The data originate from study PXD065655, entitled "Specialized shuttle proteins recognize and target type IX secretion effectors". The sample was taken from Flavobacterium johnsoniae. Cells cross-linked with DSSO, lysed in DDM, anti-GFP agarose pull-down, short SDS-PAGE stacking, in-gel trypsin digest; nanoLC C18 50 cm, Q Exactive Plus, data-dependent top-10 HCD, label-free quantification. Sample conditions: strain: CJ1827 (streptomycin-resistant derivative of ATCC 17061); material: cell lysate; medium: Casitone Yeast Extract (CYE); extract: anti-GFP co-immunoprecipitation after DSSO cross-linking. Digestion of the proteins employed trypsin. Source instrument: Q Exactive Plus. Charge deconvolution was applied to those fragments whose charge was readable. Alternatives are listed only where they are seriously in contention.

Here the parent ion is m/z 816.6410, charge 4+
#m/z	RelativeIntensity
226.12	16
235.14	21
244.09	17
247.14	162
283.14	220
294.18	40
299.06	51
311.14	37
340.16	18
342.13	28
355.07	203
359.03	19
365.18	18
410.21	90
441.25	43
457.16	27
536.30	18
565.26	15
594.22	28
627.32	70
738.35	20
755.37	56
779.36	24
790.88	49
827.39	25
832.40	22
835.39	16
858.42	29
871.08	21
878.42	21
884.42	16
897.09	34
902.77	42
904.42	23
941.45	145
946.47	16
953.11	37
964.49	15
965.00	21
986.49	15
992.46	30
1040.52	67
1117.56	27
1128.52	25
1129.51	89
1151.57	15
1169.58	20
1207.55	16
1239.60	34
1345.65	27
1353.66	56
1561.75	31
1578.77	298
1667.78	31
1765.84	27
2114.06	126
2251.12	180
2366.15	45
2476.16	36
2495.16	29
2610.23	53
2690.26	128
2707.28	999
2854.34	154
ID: FVYFPDEN(+0.98)HWVLHPQNAQVWQGEFFK 90%
Modifications: deamidation on N8 | Molecular formula: C158H207N37O40 | Theoretical neutral mass: 3262.5301 Da | Precursor error: +1.5 ppm | Matched intensity: 77% | Bond coverage: 19 of 25 | Source protein: Dipeptidyl aminopeptidase/acylaminoacyl peptidase (SAMN05444388_111135, A0A1M5THK4) | Protein positions: 602-627 | Protein's organism: Flavobacterium johnsoniae | Residues the ladder does not order: F1-V2, V11-L12, P14-Q15, A17-Q18, G22-E23, F25-K26
Explained peaks: {"PQ internal": 226.12, "b2": 247.14, "YF-CO internal": 283.14, "y2": 294.18, "YF internal": 311.14, "PQN internal": 340.16, "PDE internal": 342.13, "b3": 410.21, "y3": 441.25, "PDEN(+0.98) internal": 457.16, "HWVL internal": 536.30, "PDEN(+0.98)H internal": 594.22, "y5": 627.32, "y6-NH3": 738.35, "y6": 755.37, "y20³⁺": 832.40, "y14²⁺": 858.42, "y7": 941.45, "y16²⁺": 964.49, "y8": 1040.52, "y18-NH3²⁺": 1117.56, "y10": 1239.60, "y11": 1353.66, "y13-NH3": 1561.75, "y13": 1578.77, "b13-H2O": 1667.78, "y17": 2114.06, "y18": 2251.12, "y19": 2366.15, "y20": 2495.16, "y21": 2610.23, "y22-NH3": 2690.26, "y22": 2707.28, "y23": 2854.34}